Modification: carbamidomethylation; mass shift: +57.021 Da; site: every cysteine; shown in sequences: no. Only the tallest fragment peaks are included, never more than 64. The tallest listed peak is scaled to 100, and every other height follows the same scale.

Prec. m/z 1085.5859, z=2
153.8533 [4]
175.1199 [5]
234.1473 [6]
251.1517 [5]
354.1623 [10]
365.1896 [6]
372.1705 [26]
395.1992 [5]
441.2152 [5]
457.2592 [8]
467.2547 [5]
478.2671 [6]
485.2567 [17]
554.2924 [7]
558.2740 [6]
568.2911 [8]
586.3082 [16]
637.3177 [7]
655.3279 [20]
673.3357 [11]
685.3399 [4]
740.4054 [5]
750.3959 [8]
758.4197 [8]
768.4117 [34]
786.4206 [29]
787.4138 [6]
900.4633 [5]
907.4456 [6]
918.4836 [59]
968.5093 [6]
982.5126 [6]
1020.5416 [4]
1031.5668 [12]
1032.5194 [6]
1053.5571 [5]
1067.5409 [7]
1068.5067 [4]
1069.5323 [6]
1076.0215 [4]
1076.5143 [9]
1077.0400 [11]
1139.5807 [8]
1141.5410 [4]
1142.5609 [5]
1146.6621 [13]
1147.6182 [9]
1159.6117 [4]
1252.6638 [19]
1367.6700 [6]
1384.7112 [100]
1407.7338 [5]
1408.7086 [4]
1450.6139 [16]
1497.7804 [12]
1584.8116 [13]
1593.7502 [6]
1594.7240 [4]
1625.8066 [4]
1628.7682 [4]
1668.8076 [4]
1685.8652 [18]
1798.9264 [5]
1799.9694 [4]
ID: FSHLTSLPQQLPSQQLMSK
How sure: high
Chemical formula: C96H156N26O29S
Precursor mass error: +14.7 ppm
Intensity explained: 71%
Backbone bonds with an ion: 12 of 18
Interpreted peaks:
153.8533 [4] (none)
175.1199 [5] (none)
234.1473 [6] (y2+)
251.1517 [5] (HL internal)
354.1623 [10] (b3-H2O+)
365.1896 [6] (y3+)
372.1705 [26] (b3+)
395.1992 [5] (none)
441.2152 [5] (none)
457.2592 [8] (a4+)
467.2547 [5] (none)
478.2671 [6] (y4+)
485.2567 [17] (b4+)
554.2924 [7] (PSQQL internal)
558.2740 [6] (none)
568.2911 [8] (b5-H2O+)
586.3082 [16] (b5+)
637.3177 [7] (none)
655.3279 [20] (b6-H2O+)
673.3357 [11] (b6+)
685.3399 [4] (PSQQLM internal)
740.4054 [5] (y13-H2O++)
750.3959 [8] (none)
758.4197 [8] (a7+)
768.4117 [34] (b7-H2O+)
786.4206 [29] (b7+)
787.4138 [6] (none)
900.4633 [5] (y8-H2O+)
907.4456 [6] (none)
918.4836 [59] (y8+)
968.5093 [6] (y17++)
982.5126 [6] (none)
1020.5416 [4] (none)
1031.5668 [12] (y9+)
1032.5194 [6] (none)
1053.5571 [5] (none)
1067.5409 [7] (none)
1068.5067 [4] (none)
1069.5323 [6] (none)
1076.0215 [4] (none)
1076.5143 [9] (none)
1077.0400 [11] (p-NH3++)
1139.5807 [8] (b10+)
1141.5410 [4] (none)
1142.5609 [5] (none)
1146.6621 [13] (none)
1147.6182 [9] (none)
1159.6117 [4] (y10+)
1252.6638 [19] (b11+)
1367.6700 [6] (none)
1384.7112 [100] (y12+)
1407.7338 [5] (none)
1408.7086 [4] (none)
1450.6139 [16] (none)
1497.7804 [12] (y13+)
1584.8116 [13] (y14+)
1593.7502 [6] (none)
1594.7240 [4] (none)
1625.8066 [4] (none)
1628.7682 [4] (none)
1668.8076 [4] (none)
1685.8652 [18] (y15+)
1798.9264 [5] (none)
1799.9694 [4] (none)

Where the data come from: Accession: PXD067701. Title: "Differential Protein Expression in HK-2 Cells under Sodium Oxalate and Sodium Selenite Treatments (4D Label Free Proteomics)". Derived from Homo sapiens. The proteins underwent trypsin digestion. Fragmentation was carried out by HCD, with Q Exactive as the instrument.